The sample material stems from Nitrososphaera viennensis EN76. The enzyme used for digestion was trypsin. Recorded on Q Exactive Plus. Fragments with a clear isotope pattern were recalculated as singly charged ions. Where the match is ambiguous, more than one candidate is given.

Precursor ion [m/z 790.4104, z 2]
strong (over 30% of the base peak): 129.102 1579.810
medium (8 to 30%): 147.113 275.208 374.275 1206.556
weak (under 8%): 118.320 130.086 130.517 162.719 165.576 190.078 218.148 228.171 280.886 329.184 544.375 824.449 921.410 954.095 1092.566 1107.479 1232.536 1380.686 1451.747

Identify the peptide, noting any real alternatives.
KAEC(+57.02)DAFVDAVVKK
Probability correct: 0.99

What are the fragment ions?
y1 = 147.113, y2 = 275.208, y3 = 374.275, y5 = 544.375, y12 = 1380.686, y13 = 1451.747, b3 = 329.184, b8 = 921.410, b10 = 1107.479, b11 = 1206.556, y1-H2O = 129.102, y1-NH3 = 130.086, parent = 1579.810